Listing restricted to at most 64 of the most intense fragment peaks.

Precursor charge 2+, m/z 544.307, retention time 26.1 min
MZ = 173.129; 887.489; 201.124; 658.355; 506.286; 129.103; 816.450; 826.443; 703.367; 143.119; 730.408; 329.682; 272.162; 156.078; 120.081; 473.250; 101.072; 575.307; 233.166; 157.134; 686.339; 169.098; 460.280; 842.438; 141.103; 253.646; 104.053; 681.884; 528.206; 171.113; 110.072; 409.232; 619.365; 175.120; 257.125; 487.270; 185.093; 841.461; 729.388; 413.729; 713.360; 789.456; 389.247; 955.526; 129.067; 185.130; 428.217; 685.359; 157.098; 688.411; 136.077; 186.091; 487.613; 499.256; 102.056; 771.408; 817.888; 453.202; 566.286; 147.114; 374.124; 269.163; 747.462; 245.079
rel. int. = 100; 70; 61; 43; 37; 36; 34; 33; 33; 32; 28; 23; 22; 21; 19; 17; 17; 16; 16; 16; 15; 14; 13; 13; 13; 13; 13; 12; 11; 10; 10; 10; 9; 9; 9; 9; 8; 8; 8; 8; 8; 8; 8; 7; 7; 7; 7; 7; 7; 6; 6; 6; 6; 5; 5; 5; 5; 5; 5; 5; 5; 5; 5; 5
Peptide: SLALQDALEK - confident, 99%
Modifications: none
Chemical formula: C47H82N12O17
Theoretical neutral mass: 1086.5921 Da
Bond coverage: 6 of 9
Precursor neutral mass: 1086.599 Da
Specificity: one end was not made by the enzyme
Fragment matches:
- 101.072: Imm-Q
- 102.056: Imm-E
- 129.103: y1-H2O
- 147.114: y1
- 173.129: a2
- 201.124: b2
- 272.162: b3
- 428.217: int. ALQD
- 460.280: y4
- 575.307: y5
- 685.359: y6-H2O
- 686.339: y6-NH3
- 703.367: y6
- 816.450: y7
- 887.489: y8

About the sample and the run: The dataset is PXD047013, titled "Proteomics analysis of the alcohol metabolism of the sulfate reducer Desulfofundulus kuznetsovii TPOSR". The biological source of the sample is Desulfofundulus sp. TPOSR. Recorded for this sample: strain: TPOSR (DSM 110707); genome: GCF_011393055.1; material: cells; time: mid-exponential phase. Enzymatic digestion was performed using trypsin. Instrument: Orbitrap Exploris 480, HCD.